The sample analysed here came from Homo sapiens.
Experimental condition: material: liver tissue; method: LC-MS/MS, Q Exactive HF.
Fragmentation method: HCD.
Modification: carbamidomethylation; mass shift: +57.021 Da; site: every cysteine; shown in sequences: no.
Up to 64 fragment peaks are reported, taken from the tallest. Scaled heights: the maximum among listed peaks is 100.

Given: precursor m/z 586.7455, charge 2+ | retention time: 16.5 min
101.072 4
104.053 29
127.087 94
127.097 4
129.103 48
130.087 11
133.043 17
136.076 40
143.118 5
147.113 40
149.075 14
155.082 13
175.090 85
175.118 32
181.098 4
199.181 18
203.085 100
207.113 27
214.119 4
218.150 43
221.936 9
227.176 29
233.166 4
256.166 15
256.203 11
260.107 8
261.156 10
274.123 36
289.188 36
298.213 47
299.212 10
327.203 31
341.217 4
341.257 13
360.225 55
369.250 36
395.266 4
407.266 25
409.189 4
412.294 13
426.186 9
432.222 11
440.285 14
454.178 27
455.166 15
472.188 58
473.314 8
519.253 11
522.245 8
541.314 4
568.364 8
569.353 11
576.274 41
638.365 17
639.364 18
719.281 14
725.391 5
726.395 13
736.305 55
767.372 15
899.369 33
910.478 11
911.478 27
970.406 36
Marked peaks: 203.085 = b2, 175.090 = a2, 736.305 = y7, 129.103 = y1-H2O, 576.274 = y6, 147.113 = y1, 136.076 = immonium Y, 970.406 = y9, 274.123 = b3, 899.369 = y8, 104.053 = immonium M, 133.043 = immonium C(cam), 719.281 = y7-NH3, 432.222 = y4, 519.253 = y5, 130.087 = y1-NH3, 261.156 = y2
Plausible peptides:
#1 AMAYCGSGNNK (prob. 99%)
Molecular formula: C46H73N15O17S2 | Calculated monoisotopic mass: 1171.4750 Da | Precursor error: +1.2 ppm | Intensity explained: 41% | Bond coverage: 8 of 10 | From protein: 26S proteasome non-ATPase regulatory subunit 1 (PSMD1, Q99460) | Measured neutral mass: 1171.476 Da | Stretches of unproven order: A1-M2, G8-N9